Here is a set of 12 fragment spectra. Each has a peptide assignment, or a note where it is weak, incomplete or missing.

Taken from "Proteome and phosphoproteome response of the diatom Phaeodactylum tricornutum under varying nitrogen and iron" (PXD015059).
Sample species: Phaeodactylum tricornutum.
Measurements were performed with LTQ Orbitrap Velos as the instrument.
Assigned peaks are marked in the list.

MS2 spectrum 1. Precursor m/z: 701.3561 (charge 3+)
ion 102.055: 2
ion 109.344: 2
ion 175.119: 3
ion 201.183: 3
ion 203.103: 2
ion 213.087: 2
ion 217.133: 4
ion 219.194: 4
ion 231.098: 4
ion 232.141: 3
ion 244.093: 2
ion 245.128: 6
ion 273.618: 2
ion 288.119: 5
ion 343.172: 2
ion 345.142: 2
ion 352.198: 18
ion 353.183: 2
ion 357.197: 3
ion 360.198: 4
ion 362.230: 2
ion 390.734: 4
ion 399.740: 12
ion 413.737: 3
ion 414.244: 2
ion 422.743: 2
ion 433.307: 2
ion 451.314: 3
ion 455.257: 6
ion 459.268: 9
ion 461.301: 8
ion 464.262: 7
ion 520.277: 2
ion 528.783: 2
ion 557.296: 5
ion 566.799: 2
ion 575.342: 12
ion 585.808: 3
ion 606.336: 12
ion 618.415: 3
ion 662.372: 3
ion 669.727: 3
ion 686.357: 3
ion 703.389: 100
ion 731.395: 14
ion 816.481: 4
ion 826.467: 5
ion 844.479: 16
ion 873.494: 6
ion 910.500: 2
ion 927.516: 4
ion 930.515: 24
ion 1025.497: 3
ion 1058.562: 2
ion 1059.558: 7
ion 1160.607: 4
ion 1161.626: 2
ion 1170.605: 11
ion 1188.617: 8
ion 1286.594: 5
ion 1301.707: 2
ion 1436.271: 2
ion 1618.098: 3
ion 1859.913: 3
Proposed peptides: no peptide assigned
Neutral mass: 2101.046 Da

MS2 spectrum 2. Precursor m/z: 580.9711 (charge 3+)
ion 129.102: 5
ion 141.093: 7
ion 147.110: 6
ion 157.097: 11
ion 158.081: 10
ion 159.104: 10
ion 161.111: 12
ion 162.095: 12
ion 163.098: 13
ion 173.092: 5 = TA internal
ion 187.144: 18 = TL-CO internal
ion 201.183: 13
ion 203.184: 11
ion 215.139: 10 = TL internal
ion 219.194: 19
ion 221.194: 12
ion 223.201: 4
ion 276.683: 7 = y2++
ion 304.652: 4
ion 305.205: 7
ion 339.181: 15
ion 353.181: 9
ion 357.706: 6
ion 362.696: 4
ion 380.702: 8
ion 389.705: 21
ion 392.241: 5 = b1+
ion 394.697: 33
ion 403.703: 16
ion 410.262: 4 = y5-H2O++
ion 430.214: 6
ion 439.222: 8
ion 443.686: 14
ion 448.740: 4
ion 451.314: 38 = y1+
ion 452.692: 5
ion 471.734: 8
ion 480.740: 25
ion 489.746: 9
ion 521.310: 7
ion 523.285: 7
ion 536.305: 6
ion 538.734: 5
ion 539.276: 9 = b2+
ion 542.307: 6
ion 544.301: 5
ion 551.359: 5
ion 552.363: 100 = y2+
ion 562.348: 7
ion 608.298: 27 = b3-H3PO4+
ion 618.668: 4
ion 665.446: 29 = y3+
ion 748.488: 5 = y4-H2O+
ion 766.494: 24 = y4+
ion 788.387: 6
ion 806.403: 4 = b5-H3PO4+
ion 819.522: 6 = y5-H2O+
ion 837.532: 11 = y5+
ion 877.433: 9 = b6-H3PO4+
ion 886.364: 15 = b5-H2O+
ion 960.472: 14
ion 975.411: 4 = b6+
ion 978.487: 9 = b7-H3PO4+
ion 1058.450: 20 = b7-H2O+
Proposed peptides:
1. (itraq8)-SM(ox)S(ph)PTATLTK(itraq8) (prob. 0.98)
Bonds covered: 7 of 9
Neutral mass: 1739.891 Da

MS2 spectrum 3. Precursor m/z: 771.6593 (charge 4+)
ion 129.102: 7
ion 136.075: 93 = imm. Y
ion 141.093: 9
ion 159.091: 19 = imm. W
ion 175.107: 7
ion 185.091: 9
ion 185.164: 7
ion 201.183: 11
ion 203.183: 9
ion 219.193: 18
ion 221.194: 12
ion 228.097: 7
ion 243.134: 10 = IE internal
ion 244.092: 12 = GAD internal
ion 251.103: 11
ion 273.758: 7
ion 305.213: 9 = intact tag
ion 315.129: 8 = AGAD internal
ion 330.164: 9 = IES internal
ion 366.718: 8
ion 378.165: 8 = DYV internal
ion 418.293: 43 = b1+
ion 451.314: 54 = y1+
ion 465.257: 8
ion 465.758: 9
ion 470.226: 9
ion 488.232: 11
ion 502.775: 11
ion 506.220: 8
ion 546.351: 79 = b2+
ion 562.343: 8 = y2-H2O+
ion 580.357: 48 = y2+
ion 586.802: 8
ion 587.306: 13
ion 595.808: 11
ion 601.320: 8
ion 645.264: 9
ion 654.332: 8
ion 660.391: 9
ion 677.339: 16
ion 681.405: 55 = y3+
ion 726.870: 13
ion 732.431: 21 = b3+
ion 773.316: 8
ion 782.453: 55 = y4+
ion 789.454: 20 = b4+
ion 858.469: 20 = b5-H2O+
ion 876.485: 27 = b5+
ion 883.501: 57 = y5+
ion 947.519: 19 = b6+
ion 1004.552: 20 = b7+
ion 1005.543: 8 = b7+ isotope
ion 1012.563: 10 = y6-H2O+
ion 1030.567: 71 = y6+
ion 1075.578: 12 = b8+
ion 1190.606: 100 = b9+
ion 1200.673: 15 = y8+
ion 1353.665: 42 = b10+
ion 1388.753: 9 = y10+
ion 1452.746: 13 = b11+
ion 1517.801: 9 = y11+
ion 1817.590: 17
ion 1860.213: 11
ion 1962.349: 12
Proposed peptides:
1. (itraq8)-IQWGSAGADYVIESTGIFTTTEK(itraq8) at M+1 (prob. 0.99)
Bonds covered: 20 of 22
Neutral mass: 3082.608 Da (M+1 peak)

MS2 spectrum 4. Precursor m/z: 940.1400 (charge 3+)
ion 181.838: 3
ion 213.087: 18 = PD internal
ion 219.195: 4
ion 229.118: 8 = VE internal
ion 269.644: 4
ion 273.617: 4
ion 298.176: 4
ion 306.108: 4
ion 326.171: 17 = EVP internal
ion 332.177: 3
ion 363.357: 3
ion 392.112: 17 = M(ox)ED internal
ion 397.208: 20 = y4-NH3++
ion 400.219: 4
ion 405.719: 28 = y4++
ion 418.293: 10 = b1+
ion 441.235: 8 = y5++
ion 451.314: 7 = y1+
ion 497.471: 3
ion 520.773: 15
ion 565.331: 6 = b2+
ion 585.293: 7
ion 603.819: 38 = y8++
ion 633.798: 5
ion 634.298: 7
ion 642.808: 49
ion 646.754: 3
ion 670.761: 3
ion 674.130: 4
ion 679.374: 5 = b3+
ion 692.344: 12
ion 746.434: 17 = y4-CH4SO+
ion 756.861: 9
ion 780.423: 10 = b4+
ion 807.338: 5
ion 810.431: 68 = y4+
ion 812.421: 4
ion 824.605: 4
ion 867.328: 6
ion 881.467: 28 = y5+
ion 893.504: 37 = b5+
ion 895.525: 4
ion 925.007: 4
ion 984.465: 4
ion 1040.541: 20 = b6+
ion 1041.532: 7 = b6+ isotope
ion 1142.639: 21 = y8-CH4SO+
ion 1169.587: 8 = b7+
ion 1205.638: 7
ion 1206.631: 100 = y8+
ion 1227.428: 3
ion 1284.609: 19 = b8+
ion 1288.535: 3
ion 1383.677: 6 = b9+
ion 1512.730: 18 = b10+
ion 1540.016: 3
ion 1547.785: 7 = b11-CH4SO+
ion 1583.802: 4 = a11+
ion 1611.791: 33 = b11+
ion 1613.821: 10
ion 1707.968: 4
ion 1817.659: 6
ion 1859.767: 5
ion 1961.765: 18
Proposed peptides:
1. (itraq8)-IM(ox)NTIM(ox)EDVEVPDIAPM(ox)DK(itraq8) at M+1 (prob. 0.95)
Bonds covered: 14 of 18
Neutral mass: 2817.398 Da (M+1 peak)

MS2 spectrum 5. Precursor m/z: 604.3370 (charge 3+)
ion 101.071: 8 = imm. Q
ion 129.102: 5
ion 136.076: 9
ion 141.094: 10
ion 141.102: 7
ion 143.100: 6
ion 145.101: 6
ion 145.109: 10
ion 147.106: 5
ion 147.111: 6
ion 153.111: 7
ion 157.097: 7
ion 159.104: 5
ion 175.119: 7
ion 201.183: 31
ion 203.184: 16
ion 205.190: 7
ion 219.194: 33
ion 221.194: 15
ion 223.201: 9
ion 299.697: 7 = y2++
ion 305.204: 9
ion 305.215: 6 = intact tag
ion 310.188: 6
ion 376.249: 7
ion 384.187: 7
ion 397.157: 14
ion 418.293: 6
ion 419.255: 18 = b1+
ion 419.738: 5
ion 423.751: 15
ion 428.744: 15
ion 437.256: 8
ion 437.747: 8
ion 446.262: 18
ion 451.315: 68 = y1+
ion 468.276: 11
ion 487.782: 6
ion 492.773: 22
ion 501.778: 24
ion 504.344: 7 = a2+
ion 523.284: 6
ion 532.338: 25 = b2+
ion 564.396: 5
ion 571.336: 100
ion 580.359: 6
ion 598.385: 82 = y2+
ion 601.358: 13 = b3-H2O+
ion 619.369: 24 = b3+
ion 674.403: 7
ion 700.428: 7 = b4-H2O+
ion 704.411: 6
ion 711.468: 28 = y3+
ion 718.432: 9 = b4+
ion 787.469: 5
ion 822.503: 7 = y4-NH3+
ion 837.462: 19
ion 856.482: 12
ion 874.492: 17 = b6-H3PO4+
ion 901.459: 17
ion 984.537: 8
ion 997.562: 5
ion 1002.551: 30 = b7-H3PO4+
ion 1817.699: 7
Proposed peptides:
1. (itraq8)-NISVS(ph)SQLFK(itraq8) (prob. 0.65)
2. (itraq8)-NISVSS(ph)QLFK(itraq8) (prob. 0.35)
Neutral mass: 1809.989 Da

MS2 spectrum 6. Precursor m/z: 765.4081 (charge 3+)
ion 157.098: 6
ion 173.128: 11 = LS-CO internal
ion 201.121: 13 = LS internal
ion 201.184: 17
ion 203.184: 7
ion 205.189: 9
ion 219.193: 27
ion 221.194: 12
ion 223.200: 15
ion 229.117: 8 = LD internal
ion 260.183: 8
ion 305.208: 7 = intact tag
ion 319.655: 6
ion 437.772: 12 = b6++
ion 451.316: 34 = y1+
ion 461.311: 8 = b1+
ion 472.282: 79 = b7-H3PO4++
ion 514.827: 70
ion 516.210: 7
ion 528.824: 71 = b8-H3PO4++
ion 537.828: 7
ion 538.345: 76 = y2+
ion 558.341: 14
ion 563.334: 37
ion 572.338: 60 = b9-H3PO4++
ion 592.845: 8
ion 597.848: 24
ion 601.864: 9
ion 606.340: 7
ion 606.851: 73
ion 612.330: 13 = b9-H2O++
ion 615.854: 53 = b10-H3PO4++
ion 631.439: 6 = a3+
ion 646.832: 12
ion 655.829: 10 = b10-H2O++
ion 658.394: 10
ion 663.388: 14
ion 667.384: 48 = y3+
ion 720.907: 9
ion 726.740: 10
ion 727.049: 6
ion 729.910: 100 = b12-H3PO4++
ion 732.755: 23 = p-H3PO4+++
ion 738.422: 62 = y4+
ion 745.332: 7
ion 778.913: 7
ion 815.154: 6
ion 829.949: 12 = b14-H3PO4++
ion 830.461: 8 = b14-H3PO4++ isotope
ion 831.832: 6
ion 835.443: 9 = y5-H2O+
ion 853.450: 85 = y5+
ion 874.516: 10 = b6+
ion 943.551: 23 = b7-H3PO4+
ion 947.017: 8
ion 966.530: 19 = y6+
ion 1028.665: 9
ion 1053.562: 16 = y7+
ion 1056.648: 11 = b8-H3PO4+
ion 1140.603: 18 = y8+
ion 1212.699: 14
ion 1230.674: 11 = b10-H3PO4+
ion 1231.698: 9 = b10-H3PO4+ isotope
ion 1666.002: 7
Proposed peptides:
1. (itraq8)-RVVSAGS(ph)LSSLDAESK(itraq8) (prob. 0.98)
Bonds covered: 10 of 15
Neutral mass: 2293.202 Da

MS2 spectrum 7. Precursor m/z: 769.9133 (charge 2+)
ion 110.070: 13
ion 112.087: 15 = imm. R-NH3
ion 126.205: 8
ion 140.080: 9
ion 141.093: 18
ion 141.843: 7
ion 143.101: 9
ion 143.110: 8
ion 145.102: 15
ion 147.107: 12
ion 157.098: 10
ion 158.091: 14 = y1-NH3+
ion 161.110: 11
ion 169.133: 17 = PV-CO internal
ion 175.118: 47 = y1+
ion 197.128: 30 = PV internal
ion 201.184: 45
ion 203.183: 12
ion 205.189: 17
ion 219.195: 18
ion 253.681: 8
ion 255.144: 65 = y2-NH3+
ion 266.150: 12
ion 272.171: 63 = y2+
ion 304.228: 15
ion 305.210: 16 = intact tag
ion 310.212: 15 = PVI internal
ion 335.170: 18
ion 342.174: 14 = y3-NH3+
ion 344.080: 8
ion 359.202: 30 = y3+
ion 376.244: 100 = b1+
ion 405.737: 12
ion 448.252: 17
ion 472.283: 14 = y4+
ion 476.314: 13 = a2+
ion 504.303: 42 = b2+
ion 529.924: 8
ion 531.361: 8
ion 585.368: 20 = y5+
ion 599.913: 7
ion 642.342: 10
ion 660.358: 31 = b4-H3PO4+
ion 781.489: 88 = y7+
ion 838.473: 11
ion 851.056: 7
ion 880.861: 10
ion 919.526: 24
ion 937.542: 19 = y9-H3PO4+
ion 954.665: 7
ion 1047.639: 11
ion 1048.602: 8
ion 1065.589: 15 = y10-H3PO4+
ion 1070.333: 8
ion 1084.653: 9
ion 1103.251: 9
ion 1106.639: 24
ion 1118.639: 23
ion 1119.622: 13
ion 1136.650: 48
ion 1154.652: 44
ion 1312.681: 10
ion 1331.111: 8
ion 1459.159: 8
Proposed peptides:
1. (itraq8)-AQSS(ph)PVILSPR (prob. 0.90)
2. (itraq8)-AQS(ph)SPVILSPR (prob. 0.05)
Bonds covered: 8 of 10
Neutral mass: 1537.812 Da

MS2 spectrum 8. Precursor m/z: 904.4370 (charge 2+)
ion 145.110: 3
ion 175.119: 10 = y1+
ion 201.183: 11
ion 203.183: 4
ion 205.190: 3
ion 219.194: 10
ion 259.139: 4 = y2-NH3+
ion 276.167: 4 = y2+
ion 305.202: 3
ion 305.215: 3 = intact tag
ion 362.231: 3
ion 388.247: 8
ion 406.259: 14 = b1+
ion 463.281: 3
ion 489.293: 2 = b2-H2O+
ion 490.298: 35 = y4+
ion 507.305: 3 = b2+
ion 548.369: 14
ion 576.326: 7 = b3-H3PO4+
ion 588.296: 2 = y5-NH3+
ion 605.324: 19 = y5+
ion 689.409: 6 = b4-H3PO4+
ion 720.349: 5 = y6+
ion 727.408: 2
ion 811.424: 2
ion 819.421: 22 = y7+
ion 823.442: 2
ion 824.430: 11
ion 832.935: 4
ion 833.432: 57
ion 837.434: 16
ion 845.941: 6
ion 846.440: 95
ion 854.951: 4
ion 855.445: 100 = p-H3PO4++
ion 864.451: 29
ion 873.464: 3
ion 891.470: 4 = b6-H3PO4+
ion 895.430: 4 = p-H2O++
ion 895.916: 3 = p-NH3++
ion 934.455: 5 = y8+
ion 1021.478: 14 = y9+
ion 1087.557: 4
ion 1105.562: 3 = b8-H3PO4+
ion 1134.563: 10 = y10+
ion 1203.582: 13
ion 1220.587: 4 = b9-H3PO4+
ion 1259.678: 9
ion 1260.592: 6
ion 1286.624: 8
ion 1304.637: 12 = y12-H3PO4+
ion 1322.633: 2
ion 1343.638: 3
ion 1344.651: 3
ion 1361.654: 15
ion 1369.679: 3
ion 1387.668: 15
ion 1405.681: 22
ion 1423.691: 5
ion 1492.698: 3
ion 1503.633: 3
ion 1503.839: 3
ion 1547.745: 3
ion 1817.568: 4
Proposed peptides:
1. (itraq8)-TTS(ph)LSDVDDTLTR (prob. 0.95)
Bonds covered: 11 of 12
Neutral mass: 1806.859 Da

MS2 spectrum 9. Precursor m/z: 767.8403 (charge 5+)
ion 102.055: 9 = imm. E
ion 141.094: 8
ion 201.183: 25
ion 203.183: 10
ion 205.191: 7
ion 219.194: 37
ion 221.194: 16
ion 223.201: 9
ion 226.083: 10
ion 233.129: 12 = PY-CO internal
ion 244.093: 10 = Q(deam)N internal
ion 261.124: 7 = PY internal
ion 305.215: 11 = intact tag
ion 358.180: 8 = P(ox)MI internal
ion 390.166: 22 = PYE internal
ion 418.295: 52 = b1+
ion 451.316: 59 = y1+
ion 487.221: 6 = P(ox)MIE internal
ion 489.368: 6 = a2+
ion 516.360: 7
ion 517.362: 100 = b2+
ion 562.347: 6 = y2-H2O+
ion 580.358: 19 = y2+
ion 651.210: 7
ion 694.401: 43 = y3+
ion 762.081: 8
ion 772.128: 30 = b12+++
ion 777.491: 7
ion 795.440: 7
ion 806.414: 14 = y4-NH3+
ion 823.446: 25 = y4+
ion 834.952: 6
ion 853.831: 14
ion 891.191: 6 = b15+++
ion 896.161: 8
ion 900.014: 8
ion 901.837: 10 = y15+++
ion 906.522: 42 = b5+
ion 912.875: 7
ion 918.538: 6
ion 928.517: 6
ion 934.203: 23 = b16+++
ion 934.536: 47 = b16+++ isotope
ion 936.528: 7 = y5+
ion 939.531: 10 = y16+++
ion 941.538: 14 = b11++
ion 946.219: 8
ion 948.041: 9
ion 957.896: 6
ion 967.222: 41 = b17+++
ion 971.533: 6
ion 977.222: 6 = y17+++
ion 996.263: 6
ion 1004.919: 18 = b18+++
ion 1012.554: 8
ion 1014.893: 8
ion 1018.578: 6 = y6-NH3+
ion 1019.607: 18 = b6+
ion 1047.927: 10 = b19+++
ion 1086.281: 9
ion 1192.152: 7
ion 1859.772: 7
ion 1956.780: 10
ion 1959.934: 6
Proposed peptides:
1. (itraq8)-LVPYEIISDK(itraq8)DK(itraq8)P(ox)MIEVIQ(deam)NEK(itraq8) (prob. 0.70)
2. (itraq8)-LVPYEIISDK(itraq8)DK(itraq8)P(ox)MIEVIQN(deam)EK(itraq8) (prob. 0.15)
Neutral mass: 3834.165 Da

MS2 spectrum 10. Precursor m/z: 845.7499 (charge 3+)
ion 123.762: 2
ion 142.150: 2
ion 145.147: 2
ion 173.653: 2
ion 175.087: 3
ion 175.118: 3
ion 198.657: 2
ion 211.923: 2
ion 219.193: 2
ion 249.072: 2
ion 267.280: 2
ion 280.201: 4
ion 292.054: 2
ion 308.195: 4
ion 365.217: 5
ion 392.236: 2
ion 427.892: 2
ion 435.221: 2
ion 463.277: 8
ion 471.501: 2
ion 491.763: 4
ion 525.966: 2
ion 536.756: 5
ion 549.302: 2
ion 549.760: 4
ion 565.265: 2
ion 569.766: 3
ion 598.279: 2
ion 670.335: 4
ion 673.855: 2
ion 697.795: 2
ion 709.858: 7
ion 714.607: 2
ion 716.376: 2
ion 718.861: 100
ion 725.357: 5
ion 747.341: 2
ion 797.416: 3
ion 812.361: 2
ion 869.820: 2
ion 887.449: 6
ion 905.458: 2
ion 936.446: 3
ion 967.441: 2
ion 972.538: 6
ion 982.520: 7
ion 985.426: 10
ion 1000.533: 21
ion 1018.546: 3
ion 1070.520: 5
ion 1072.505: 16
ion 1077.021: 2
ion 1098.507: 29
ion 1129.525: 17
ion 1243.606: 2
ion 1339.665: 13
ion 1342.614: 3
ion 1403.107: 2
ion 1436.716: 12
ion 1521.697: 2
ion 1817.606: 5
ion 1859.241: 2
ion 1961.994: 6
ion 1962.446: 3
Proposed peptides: no confident match
Neutral mass: 2534.228 Da

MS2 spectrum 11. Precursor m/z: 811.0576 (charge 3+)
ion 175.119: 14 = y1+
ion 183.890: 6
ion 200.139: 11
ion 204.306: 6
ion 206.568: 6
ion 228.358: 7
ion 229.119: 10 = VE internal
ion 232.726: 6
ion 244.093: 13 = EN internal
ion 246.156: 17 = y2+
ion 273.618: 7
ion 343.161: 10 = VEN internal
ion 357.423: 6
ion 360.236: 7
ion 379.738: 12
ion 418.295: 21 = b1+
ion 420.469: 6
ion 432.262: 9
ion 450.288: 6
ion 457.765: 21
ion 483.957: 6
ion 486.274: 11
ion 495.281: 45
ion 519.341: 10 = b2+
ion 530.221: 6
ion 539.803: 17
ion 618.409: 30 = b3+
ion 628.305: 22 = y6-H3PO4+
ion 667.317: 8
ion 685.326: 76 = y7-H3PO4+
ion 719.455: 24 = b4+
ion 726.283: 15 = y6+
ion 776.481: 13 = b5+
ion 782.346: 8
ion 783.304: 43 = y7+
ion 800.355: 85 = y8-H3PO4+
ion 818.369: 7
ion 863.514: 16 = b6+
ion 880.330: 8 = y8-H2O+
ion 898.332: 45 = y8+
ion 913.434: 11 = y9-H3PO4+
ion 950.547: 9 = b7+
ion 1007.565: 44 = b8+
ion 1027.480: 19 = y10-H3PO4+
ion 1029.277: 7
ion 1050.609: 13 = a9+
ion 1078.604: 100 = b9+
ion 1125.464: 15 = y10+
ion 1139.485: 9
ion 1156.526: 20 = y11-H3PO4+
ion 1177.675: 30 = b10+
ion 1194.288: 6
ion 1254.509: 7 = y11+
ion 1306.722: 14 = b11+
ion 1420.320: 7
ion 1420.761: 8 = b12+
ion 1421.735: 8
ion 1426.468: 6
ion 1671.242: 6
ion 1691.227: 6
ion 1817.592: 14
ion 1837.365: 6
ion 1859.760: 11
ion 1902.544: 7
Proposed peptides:
1. (itraq8)-LTVTGSSGAVENIDGPSES(ph)AR (prob. 0.80)
2. (itraq8)-LTVTGSSGAVENIDGPS(ph)ESAR (prob. 0.15)
Neutral mass: 2430.151 Da

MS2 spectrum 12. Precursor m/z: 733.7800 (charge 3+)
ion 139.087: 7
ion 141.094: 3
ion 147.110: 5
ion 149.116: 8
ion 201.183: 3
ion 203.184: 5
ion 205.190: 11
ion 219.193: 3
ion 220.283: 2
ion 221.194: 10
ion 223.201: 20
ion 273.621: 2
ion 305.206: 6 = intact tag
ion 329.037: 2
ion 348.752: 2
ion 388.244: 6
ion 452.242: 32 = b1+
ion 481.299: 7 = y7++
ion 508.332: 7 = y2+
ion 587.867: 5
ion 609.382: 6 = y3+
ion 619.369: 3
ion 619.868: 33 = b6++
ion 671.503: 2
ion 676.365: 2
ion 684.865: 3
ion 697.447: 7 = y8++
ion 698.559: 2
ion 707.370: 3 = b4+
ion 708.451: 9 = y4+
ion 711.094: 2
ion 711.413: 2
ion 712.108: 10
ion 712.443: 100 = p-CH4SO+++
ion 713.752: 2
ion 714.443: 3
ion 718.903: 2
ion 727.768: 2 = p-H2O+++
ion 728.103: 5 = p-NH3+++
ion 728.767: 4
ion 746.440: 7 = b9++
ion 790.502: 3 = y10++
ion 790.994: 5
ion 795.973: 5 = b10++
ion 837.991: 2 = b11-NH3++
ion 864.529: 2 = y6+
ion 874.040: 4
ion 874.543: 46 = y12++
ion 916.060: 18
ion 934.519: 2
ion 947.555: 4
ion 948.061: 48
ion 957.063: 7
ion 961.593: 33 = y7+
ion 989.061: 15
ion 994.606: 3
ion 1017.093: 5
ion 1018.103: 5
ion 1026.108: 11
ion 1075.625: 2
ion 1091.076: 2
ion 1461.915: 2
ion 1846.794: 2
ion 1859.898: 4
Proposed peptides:
1. (itraq8)-M(ox)PASVK(itraq8)PGVVTGK(itraq8) (prob. 0.99)
Bonds covered: 9 of 12
Neutral mass: 2198.318 Da